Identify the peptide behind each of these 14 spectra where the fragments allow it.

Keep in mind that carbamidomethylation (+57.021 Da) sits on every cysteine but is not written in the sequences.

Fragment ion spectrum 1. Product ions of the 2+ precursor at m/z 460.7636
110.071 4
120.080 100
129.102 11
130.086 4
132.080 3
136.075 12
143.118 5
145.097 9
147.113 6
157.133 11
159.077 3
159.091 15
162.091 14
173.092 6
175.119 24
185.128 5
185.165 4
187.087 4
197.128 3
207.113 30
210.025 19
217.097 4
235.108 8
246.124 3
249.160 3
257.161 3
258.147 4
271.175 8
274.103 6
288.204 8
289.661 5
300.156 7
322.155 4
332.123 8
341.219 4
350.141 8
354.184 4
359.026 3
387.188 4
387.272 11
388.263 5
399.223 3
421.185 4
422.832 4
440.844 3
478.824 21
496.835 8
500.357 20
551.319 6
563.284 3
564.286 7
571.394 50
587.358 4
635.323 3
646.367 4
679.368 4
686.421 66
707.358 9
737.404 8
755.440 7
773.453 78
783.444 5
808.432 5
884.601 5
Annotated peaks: 120.08 immonium F, 157.13 AL-CO internal, 175.12 y1, 185.13 AL internal, 207.11 a2, 217.10 b2-H2O, 235.11 b2, 271.18 y2-NH3, 274.10 SDA internal, 288.20 y2, 300.16 DAL internal, 332.12 b3-H2O, 387.19 SDAL internal, 387.27 y3, 399.22 DALV internal, 500.36 y4, 571.39 y5, 686.42 y6, 755.44 y7-H2O, 773.45 y7
Leading candidate: FSDALVLR (confidence 99%)

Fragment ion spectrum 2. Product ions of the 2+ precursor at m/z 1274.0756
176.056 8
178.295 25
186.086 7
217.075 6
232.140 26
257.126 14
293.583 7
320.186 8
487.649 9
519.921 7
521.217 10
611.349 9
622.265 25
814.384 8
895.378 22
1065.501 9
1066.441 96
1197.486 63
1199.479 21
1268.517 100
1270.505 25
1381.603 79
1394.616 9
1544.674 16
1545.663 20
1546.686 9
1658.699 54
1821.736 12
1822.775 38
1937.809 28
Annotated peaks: 186.09 GQ internal, 232.14 y2, 257.13 GQA internal, 521.22 y4, 611.35 b7, 622.27 y5, 895.38 y7, 1066.44 y9, 1197.49 y10, 1268.52 y11, 1381.60 y12, 1544.67 y13, 1658.70 y14, 1821.74 y15
Leading candidate: LGLGQAADYNYLAMGNCITCEGR (confidence 99%)

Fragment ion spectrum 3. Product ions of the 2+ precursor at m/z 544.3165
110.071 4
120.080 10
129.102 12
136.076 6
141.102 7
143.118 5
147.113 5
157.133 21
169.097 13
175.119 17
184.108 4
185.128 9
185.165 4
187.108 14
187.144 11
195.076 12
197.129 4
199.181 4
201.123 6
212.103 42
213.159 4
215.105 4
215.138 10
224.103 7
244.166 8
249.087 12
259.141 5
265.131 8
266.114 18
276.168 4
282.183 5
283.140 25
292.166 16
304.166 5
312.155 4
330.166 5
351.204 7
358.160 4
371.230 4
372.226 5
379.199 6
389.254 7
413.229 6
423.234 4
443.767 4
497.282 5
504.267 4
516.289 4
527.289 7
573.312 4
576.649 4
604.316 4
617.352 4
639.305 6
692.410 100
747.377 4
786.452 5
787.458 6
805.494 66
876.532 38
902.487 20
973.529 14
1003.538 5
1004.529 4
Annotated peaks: 120.08 immonium F, 141.10 PA-CO internal, 157.13 AI-CO internal, 169.10 PA internal, 175.12 y1, 184.11 a2, 185.13 AI internal, 185.17 VL-CO internal, 187.14 LT-CO internal, 195.08 b2-NH3, 197.13 LT-H2O internal, 212.10 b2, 213.16 VL internal, 215.14 LT internal, 259.14 y2-NH3, 265.13 b3-H2O, 266.11 b3-NH3, 276.17 y2, 282.18 PAI internal, 283.14 b3, 304.17 FGV internal, 371.23 GVLT internal, 372.23 y3-NH3, 379.20 b4-NH3, 389.25 y3, 692.41 y6, 805.49 y7, 876.53 y8
Leading candidate: NPAIFGVLTR (confidence 99%)

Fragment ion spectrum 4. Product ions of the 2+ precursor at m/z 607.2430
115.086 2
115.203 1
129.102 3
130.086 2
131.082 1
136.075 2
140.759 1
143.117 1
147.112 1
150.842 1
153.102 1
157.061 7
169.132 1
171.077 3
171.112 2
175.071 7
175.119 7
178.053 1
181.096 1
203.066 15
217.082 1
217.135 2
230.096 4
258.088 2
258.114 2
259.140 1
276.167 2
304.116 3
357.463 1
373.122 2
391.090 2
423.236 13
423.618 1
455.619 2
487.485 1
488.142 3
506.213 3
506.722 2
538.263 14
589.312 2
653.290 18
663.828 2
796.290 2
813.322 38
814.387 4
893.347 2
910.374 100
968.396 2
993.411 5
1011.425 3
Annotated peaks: 175.07 a2, 175.12 y1, 203.07 b2, 217.08 DT internal, 259.14 y2-NH3, 276.17 y2, 304.12 b3, 391.09 CDD internal, 423.24 y3, 488.14 PCDD internal, 506.21 y8++, 538.26 y4, 653.29 y5, 796.29 y6-NH3, 813.32 y6, 893.35 y7-NH3, 910.37 y7, 993.41 y8-H2O, 1011.43 y8
Leading candidate: SDTPCDDFTR (confidence 99%)

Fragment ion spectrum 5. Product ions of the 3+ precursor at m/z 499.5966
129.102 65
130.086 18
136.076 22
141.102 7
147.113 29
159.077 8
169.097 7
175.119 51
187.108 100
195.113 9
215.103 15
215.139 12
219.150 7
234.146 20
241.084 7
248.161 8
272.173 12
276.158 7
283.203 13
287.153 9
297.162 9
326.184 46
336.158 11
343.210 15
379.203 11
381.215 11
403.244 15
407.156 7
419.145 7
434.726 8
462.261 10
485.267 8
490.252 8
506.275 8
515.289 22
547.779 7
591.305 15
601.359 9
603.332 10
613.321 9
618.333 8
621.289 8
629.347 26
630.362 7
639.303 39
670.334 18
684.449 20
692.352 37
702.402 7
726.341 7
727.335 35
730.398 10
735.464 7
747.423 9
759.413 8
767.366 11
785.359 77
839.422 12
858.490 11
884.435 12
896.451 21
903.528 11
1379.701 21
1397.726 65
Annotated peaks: 129.10 y1-H2O, 130.09 y1-NH3, 147.11 y1, 219.15 a2, 234.15 y2, 381.22 y3, 403.24 b3, 434.73 y7++, 485.27 b8-H2O++, 490.25 y8-H2O++, 547.78 y9++, 621.29 y5-H2O, 629.35 b5, 639.30 y5, 702.40 a6, 730.40 b6, 858.49 b7, 1379.70 y11-H2O, 1397.73 y11
Leading candidate: VFRPETKEEFSK (confidence 99%)

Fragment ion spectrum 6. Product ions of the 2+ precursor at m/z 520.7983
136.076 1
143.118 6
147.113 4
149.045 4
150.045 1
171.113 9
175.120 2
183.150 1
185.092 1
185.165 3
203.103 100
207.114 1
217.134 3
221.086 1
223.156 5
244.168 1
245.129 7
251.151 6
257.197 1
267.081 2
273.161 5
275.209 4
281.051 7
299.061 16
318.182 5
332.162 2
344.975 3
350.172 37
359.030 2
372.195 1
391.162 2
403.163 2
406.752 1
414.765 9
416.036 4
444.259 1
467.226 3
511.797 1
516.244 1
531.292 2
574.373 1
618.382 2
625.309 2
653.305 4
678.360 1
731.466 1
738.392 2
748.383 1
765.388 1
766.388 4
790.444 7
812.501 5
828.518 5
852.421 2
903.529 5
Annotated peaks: 147.11 y1, 223.16 a2, 251.15 b2, 257.20 y2-H2O, 275.21 y2, 467.23 b4, 511.80 parent-H2O++, 574.37 y4, 625.31 a5, 653.31 b5, 738.39 a6, 748.38 b6-H2O, 766.39 b6, 790.44 y6, 903.53 y7
Leading candidate: HLTDWIKK (confidence 90%)

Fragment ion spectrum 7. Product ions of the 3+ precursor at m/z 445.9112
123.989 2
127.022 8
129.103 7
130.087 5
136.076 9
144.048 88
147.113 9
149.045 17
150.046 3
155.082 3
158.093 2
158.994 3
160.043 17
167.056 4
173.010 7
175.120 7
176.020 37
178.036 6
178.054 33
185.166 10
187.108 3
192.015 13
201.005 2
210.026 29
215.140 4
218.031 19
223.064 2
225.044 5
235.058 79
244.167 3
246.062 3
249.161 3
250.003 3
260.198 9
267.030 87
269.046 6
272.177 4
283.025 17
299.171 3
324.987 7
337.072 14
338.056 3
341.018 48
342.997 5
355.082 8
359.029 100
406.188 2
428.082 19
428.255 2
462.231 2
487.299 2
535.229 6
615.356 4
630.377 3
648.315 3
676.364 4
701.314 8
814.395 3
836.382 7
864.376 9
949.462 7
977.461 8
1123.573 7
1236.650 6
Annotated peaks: 129.10 y1-H2O, 130.09 y1-NH3, 136.08 immonium Y, 147.11 y1, 185.17 a2, 249.16 b4++, 260.20 y2, 1123.57 y9, 1236.65 y10
Leading candidate: VLQRNCAAYLK (confidence 45%); else VIQRNCAAYLK (confidence 45%)
These differ only by I and L, which have the same mass.

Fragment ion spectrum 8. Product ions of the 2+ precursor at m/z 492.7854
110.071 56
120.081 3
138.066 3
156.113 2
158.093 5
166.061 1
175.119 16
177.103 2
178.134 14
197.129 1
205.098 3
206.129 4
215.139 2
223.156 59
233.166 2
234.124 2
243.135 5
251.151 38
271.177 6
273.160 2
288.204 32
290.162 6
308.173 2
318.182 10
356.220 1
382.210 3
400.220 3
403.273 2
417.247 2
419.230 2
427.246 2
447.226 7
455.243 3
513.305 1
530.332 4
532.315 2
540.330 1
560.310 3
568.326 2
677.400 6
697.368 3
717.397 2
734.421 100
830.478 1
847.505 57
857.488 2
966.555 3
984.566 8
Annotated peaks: 110.07 immonium H, 120.08 immonium F, 158.09 y1-NH3, 175.12 y1, 223.16 a2, 251.15 b2, 271.18 y2-NH3, 288.20 y2, 447.23 LAFD internal, 697.37 b6, 717.40 y6-NH3, 734.42 y6, 830.48 y7-NH3, 847.51 y7, 984.57 parent
Leading candidate: HLAFDILR (confidence 90%)

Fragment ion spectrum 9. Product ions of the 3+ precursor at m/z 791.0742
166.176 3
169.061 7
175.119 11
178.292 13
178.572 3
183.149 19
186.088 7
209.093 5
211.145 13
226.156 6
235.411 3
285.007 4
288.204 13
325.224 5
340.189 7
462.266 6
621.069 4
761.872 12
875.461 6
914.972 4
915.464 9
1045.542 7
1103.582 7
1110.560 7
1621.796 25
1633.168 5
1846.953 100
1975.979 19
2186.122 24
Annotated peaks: 169.06 b2-NH3, 175.12 y1, 183.15 PL-CO internal, 186.09 b2, 211.15 PL internal, 226.16 PK internal, 325.22 PKV internal, 340.19 PLE internal, 462.27 y4, 761.87 y13++, 875.46 y15++, 914.97 y16-H2O++, 915.46 y16-NH3++, 1110.56 y10-NH3, 1621.80 y14, 1846.95 y16, 1975.98 y17, 2186.12 y19
Leading candidate: GQPLEPKVYTMGPPREELSSR (confidence 90%)

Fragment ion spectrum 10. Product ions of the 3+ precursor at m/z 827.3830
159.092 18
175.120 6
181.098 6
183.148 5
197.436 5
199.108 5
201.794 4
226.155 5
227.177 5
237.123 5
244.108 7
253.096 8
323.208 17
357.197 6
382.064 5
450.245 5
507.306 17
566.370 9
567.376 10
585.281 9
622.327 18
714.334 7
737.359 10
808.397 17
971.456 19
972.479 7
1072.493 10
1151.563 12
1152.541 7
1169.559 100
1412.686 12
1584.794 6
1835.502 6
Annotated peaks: 159.09 immonium W, 175.12 y1, 181.10 PT-H2O internal, 199.11 PT internal, 244.11 GW internal, 507.31 y4, 585.28 y10++, 622.33 y5, 737.36 y6, 808.40 y7, 971.46 y8, 1072.49 y9, 1151.56 y10-H2O, 1152.54 y10-NH3, 1169.56 y10, 1412.69 y13
Leading candidate: WM[Oxidation]GWINTYSGVPTYADDFKGR (confidence 85%)

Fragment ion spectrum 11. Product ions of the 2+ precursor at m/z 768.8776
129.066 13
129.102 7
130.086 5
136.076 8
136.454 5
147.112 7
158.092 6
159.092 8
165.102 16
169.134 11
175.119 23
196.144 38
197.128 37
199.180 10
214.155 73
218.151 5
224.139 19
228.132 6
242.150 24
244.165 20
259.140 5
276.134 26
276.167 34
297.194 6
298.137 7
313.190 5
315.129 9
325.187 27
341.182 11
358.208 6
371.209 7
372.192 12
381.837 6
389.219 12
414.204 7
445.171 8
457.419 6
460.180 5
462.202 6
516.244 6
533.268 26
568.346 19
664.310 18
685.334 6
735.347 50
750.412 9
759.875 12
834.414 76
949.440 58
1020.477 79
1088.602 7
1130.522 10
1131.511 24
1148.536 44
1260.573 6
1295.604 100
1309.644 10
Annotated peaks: 129.07 GA internal, 158.09 y1-NH3, 175.12 y1, 214.16 a2, 224.14 b2-H2O, 242.15 b2, 259.14 y2-NH3, 276.13 FQ internal, 276.17 y2, 315.13 QAD internal, 371.21 b3-H2O, 372.19 b3-NH3, 389.22 b3, 462.20 FQAD internal, 516.24 y5-NH3, 533.27 y5, 664.31 y6, 685.33 b6-H2O, 735.35 y7, 759.88 parent-H2O++, 834.41 y8, 949.44 y9, 1020.48 y10, 1130.52 y11-H2O, 1131.51 y11-NH3, 1148.54 y11, 1295.60 y12
Leading candidate: QIFQADVAMGAETR (confidence 99%)

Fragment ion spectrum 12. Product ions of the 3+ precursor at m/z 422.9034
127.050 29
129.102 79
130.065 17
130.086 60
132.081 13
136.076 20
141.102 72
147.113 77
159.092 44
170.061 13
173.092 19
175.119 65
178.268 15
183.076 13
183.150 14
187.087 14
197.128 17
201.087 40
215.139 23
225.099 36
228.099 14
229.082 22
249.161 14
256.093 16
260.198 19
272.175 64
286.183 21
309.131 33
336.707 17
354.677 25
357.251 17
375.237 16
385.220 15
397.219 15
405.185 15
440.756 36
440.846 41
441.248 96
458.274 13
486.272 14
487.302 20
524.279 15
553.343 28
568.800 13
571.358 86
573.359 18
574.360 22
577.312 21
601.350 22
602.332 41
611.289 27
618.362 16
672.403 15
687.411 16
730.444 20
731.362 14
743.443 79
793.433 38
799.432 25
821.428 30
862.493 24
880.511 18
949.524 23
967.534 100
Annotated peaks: 129.10 y1-H2O, 130.09 y1-NH3, 147.11 y1, 159.09 immonium W, 260.20 y2, 272.18 a2, 357.25 y3, 440.76 y7++, 568.80 y9-NH3++, 577.31 y9++, 743.44 y6, 862.49 y7-H2O, 880.51 y7, 949.52 y8-H2O, 967.53 y8
Leading candidate: LWSHTREPLK (confidence 99%)

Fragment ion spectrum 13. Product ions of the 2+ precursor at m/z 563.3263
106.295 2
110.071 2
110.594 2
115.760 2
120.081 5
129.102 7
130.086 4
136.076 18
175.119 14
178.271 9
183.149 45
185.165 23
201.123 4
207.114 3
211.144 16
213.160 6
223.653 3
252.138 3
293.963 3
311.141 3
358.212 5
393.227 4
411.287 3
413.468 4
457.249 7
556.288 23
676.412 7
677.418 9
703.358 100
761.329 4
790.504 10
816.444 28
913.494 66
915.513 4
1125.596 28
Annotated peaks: 120.08 immonium F, 136.08 immonium Y, 175.12 y1, 183.15 LP-CO internal, 185.17 a2, 211.14 LP internal, 213.16 b2, 311.14 FY internal, 358.21 PIF internal, 393.23 y3, 457.25 y7++, 556.29 y4, 703.36 y5, 816.44 y6, 913.49 y7
Leading candidate: VLPIFYFAR (confidence 99%)

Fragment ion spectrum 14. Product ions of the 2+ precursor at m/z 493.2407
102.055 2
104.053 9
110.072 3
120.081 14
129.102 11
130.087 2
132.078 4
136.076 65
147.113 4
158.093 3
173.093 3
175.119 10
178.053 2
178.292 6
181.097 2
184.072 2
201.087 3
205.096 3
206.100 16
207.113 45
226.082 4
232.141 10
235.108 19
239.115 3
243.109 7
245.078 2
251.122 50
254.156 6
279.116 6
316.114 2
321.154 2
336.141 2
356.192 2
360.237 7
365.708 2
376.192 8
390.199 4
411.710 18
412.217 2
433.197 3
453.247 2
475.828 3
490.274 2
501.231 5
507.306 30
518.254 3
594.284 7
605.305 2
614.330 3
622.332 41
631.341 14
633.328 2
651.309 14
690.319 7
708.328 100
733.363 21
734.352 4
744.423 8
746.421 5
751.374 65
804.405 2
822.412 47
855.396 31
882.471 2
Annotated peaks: 102.06 immonium E, 120.08 immonium F, 136.08 immonium Y, 158.09 y1-NH3, 173.09 AE-CO internal, 175.12 y1, 201.09 AE internal, 207.11 a2, 232.14 y2, 235.11 b2, 245.08 ED internal, 254.16 y4++, 316.11 AED internal, 360.24 y3, 376.19 y6++, 411.71 y7++, 490.27 y4-NH3, 507.31 y4, 605.31 y5-NH3, 622.33 y5, 733.36 y6-H2O, 734.35 y6-NH3, 751.37 y6, 804.41 y7-H2O, 822.41 y7
Leading candidate: YAEDFKGR (confidence 99%)

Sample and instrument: Species listed for the study: Homo sapiens and Mus musculus. Sample details: material: testis lysate; treatment: control IgG pull-down. Enzyme: trypsin. The mass spectrometer used for acquisition was Orbitrap Fusion Lumos. Charge deconvolution was applied to those fragments whose charge was readable.